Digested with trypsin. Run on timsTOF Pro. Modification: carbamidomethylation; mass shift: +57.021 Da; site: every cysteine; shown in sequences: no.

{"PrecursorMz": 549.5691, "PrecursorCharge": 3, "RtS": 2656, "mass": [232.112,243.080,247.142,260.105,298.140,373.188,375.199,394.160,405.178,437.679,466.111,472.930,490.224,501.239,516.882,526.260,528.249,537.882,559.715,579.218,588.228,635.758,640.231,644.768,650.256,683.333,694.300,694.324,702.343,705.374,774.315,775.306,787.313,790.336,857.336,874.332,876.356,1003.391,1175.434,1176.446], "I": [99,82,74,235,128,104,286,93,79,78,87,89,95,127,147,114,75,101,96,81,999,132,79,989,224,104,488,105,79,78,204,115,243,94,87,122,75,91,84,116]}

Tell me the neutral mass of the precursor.
Neutral mass = 3 × (m/z − 1.00728) = 1645.685 Da.

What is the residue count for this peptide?
14 residues in total.

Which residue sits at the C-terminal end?
R (arginine).

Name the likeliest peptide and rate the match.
{"VCVLGDESHCDEAR": "99%"}

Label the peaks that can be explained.
375.199: y3
490.224: y4
650.256: y5
787.313: y6
394.160: y6 2+
874.332: y7
437.679: y7 2+
1003.391: y8
559.715: y9 2+
1175.434: y10
588.228: y10 2+
644.768: y11 2+
694.300: y12 2+
774.315: y13 2+
260.105: b2
857.336: y7-NH3
579.218: y10-H2O 2+
635.758: y11-H2O 2+
232.112: a2
373.188: int CVL
1176.446: y10 isotope

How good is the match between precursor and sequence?
The theoretical value, m/z 549.5681, yields a relative error of +1.8 ppm.

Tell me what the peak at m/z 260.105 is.
The ion at m/z 260.105 is b2, corresponding to the first 2 residues (VC), charge 1+.